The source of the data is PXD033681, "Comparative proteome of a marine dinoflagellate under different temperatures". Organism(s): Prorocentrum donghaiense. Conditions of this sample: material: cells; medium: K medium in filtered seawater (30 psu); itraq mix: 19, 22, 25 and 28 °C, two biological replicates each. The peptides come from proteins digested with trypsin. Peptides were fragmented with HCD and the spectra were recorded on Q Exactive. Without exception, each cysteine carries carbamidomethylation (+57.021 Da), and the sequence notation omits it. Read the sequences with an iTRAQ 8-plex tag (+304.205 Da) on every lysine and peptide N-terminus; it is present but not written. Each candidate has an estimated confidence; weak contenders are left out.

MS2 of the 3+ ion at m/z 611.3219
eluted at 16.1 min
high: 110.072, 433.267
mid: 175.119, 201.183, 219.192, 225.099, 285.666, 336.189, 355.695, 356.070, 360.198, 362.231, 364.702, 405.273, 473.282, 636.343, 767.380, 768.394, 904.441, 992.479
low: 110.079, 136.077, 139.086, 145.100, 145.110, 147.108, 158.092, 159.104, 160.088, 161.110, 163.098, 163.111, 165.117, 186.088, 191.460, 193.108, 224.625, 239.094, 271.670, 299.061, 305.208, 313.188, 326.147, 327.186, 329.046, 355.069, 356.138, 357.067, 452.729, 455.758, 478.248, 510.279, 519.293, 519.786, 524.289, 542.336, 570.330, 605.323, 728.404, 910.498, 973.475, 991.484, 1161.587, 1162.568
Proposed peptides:
1) GAHTGLSHMYLGQR (very strong)
Mods: only the fixed ones
Formula: C72[13C]7H126N25[15N]O22S
Cleavages seen: 12 of 13
Neutral mass: 1830.944 Da
Annotated peaks:
  175.119 y1
  360.198 y3
  473.282 y4
  636.343 y5
  767.380 y6
  904.441 y7
  452.729 y7++
  991.484 y8
  1161.587 y10
  362.231 b1
  433.267 b2
  570.330 b3
  285.666 b3++
  336.189 b4++
  728.404 b5
  364.702 b5++
  158.092 y1-NH3
  973.475 y8-H2O
  327.186 b4-H2O++
  355.695 b5-H2O++
  910.498 b7-H2O
  455.758 b7-H2O++
  524.289 b8-H2O++
  405.273 a2
  542.336 a3
  605.323 prec-H2O+++
  186.088 int. GQ
  225.099 int. SH
  356.138 int. SHM
  110.072 H immonium
  136.077 Y immonium